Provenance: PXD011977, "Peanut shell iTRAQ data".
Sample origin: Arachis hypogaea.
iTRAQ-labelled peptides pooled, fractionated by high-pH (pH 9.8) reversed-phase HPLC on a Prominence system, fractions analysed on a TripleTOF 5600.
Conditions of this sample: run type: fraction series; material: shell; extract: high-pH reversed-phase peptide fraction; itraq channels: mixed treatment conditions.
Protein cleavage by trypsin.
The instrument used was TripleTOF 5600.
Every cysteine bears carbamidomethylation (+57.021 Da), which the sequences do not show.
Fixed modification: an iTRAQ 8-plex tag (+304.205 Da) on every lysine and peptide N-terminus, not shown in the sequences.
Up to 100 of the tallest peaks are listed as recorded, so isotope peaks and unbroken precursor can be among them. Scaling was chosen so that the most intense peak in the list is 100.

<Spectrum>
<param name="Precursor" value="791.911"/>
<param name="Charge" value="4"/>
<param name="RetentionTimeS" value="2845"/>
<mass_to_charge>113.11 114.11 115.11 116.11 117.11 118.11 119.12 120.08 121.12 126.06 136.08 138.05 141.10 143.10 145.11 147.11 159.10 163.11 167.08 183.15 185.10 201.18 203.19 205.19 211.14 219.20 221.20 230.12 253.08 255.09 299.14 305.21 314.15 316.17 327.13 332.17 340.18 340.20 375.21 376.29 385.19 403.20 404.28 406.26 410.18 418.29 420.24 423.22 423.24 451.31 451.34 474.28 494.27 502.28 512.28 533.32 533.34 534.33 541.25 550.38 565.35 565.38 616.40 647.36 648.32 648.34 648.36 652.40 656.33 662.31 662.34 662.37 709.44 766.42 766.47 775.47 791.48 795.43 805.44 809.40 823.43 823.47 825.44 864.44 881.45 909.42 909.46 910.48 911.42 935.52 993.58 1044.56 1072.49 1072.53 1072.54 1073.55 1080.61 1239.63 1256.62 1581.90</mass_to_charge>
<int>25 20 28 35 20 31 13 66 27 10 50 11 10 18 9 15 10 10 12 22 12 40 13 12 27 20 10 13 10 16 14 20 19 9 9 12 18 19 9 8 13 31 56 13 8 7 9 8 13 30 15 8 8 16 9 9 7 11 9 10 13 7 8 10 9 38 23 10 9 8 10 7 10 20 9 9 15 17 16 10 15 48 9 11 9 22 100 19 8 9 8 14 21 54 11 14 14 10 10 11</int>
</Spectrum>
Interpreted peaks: y1 451.31, y2 565.35, y3 652.40, y5 766.42, y6 823.47, y8 993.58, y9 1080.61, b1 404.28, b2 533.32, b3 648.34, b4 795.43, b5 909.46, b6 1072.53, b8 1256.62, y5-NH3(2+) 375.21, y6-H2O 805.44, a1 376.29, internal PLE 340.18, internal PSFA 403.20, immonium Y 136.08, reporter 113.11, reporter 114.11, reporter 115.11, reporter 116.11, reporter 117.11, reporter 118.11, reporter 119.12
Leading candidate: VEDFNYPSFAVPLETASGIGGGSNK - confident
Chemical formula: C128[13C]14H218N34[15N]2O45
Matched intensity: 43%
Bond coverage: 14 of 24
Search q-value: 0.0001
Measured neutral mass: 3163.615 Da